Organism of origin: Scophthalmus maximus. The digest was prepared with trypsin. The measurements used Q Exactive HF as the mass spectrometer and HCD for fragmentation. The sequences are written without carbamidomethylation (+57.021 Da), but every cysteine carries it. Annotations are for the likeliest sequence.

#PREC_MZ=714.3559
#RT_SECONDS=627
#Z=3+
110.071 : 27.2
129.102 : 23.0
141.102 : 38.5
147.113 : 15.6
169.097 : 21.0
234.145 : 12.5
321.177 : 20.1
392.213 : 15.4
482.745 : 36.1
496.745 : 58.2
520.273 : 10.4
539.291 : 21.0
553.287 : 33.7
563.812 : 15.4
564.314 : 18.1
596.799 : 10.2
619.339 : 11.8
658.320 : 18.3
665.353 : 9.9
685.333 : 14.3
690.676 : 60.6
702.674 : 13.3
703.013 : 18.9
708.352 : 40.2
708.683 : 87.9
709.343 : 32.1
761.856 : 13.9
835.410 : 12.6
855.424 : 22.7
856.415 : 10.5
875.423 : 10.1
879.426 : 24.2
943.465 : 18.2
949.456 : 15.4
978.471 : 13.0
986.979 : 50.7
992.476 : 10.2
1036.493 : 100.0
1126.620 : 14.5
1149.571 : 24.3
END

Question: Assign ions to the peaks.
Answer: imm(H) = 110.071 | y1-H2O = 129.102 | a2 = 141.102 | y1 = 147.113 | b2 = 169.097 | y2 = 234.145 | y3 = 321.177 | y4 = 392.213 | b9^2 = 496.745 | y5 = 520.273 | b10^2 = 553.287 | b11^2 = 596.799 | y6 = 619.339 | y18^3 = 658.320 | y19^3 = 690.676 | precursor-H2O^3 = 708.352 | precursor-NH3^3 = 708.683 | b14^2 = 761.856 | y8 = 835.410 | b8 = 855.424 | b16^2 = 875.423 | y16^2 = 879.426 | y17^2 = 943.465 | y9 = 949.456 | y18-NH3^2 = 978.471 | y18^2 = 986.979 | b9 = 992.476 | y10 = 1036.493 | y11 = 1149.571

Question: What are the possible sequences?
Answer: APSKDELNHLSNSEVQASSK 0.99